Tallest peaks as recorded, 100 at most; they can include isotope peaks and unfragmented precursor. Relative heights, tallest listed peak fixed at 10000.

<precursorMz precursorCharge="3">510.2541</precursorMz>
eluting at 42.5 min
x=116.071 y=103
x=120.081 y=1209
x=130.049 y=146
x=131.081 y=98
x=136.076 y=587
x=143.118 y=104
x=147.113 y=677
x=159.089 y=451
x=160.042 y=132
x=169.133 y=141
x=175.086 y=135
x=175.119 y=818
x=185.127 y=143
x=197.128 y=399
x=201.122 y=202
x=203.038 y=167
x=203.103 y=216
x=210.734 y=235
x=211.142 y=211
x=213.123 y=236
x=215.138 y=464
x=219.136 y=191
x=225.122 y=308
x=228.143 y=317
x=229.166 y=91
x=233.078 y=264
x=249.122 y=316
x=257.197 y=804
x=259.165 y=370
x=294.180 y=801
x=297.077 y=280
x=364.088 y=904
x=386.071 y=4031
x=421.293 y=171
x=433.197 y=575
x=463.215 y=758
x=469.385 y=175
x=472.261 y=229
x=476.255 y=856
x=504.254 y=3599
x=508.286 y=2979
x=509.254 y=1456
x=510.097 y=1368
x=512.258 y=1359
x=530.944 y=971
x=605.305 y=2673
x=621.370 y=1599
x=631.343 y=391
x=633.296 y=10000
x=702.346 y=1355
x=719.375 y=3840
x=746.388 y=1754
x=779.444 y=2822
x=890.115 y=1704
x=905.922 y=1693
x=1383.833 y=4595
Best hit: ARFEELNM[+15.9949]DLFK [0.99]
Modified residues: oxidation on M8; Chemical formula: C68H105N17O21S; Precursor mass error: +0.9 ppm; Matched intensity: 34%; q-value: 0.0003; Measured neutral mass: 1527.740 Da
Explained peaks:
m/z 120.081: immonium F
m/z 147.113: y1
m/z 228.143: b2
m/z 294.180: y2
m/z 504.254: b4
m/z 605.305: a5
m/z 633.296: b5
m/z 746.388: b6

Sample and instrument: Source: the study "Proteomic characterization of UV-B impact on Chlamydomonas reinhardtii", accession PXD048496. Material from Chlamydomonas reinhardtii was analysed. Sample conditions: material: cells, membrane-enriched pellet; treatment: control (UV-B blocked); time: 16 h; medium: High Salt Medium. The peptides result from digestion with trypsin. The instrument used was Q Exactive HF.